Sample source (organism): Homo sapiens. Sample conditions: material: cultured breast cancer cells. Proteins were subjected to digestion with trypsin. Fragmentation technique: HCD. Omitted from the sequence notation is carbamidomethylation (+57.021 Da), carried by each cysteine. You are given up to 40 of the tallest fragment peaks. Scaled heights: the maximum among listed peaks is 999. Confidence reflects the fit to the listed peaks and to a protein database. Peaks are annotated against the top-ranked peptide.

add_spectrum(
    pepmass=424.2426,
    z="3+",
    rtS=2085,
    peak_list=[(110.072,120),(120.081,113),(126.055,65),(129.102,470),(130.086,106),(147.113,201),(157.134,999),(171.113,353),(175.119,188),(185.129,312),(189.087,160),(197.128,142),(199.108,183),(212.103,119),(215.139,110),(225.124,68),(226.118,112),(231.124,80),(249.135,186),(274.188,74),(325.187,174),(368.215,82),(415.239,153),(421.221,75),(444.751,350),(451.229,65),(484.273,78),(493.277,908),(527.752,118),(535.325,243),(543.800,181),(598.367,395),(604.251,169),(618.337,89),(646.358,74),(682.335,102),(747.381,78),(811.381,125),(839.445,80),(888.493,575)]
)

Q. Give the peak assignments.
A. 157.134 [a2]; 493.277 [y8^2]; 888.493 [y7]; 129.102 [y1-18]; 171.113 [internal-TP-28]; 444.751 [y7^2]; 185.129 [b2]; 535.325 [y4]; 147.113 [y1]; 199.108 [internal-TP]; 543.800 [y9^2]; 197.128 [internal-IT-18]; 226.118 [internal-PQ]; 215.139 [internal-IT]; 130.086 [y1-17]; 646.358 [y5-17]; 451.229 [internal-PPQQ]

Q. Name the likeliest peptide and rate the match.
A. AITPPQQPYKK
ID confidence: confident

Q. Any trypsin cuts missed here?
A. 1 in total, after K10.

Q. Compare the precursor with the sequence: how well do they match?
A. Theoretical m/z = 424.2433, thus error = -1.7 ppm.

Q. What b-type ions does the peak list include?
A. b2.

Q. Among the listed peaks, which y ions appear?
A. y1, y4, y7, y8 and y9.